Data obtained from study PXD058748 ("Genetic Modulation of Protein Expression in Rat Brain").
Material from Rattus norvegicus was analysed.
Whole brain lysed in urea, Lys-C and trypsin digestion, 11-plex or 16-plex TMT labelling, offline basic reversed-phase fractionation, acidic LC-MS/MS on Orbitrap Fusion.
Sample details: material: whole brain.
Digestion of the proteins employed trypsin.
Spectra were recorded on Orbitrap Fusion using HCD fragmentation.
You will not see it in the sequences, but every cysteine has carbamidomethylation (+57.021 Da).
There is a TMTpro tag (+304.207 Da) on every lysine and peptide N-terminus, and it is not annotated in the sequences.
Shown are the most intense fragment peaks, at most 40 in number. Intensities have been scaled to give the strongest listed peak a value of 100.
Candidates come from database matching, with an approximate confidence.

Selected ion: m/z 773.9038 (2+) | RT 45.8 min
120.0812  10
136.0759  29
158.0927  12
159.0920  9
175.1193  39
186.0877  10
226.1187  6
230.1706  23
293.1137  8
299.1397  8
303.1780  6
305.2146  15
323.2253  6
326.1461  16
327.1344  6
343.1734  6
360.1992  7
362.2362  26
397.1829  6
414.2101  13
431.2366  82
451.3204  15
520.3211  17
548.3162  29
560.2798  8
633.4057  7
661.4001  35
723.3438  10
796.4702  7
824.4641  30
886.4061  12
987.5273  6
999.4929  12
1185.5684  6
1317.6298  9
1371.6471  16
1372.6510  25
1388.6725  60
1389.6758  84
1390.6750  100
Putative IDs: {"GWLYYEAGQR": 0.99}
Elemental formula: C66[13C]7H104N16[15N]2O19
Precursor error: +1.9 ppm
Intensity explained: 55%
Cleavages seen: 9 of 9
Order not fixed by the main ion series: none
Peak identities:
- 136.0759: Y immonium
- 158.0927: y1-NH3
- 159.0920: W immonium
- 175.1193: y1
- 186.0877: internal GQ
- 293.1137: internal YE
- 299.1397: internal YY-CO
- 303.1780: y2
- 305.2146: intact tag
- 327.1344: internal YY
- 343.1734: y3-NH3
- 360.1992: y3
- 362.2362: b1
- 414.2101: y4-NH3
- 431.2366: y4
- 520.3211: a2
- 548.3162: b2
- 560.2798: y5
- 633.4057: a3
- 661.4001: b3
- 723.3438: y6
- 796.4702: a4
- 824.4641: b4
- 886.4061: y7
- 987.5273: b5
- 999.4929: y8
- 1185.5684: y9